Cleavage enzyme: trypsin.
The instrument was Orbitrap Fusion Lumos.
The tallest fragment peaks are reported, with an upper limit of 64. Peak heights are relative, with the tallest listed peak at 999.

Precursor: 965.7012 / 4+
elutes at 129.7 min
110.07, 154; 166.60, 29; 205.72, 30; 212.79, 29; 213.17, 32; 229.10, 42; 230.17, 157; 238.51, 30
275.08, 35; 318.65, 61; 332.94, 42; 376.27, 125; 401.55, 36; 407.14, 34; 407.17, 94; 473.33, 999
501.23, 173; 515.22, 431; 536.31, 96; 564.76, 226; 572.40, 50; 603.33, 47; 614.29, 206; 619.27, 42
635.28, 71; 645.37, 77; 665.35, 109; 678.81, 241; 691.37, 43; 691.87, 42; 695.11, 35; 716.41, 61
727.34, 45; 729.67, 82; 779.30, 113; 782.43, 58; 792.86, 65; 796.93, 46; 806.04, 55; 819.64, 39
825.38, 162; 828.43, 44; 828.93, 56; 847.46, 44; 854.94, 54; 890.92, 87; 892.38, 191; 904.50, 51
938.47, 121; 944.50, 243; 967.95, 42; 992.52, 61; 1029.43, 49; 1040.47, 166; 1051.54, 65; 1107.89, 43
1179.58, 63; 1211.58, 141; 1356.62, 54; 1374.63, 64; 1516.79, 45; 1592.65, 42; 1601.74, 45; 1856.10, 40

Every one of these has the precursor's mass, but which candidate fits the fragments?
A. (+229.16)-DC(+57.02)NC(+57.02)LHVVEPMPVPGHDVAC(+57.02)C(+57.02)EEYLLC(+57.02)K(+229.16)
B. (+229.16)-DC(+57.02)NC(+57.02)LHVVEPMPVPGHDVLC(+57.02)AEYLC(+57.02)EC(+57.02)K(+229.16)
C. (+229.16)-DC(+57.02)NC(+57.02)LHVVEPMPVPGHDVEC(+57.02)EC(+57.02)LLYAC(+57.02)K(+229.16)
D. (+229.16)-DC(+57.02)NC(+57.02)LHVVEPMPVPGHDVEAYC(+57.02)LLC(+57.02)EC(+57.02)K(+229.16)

Answer: D, (+229.16)-DC(+57.02)NC(+57.02)LHVVEPMPVPGHDVEAYC(+57.02)LLC(+57.02)EC(+57.02)K(+229.16).

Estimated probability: 0.99
Annotated peaks:
imm. H	110.07
internal PM	229.10
tag ion	230.17
internal C(+57.02)N	275.08
y1	376.27
internal PGHD	407.17
b6²⁺	515.22
y2	536.31
b7²⁺	564.76
b8²⁺	614.29
b3	619.27
internal PGHDVE	635.28
y3	665.35
b9²⁺	678.81
b10²⁺	727.34
b17³⁺	729.67
b4	779.30
b11²⁺	792.86
y4	825.38
b13²⁺	890.92
b5	892.38
y5	938.47
b15²⁺	967.95
b6	1029.43
y15²⁺	1040.47
y6	1051.54
y7	1211.58
b9	1356.62
y8	1374.63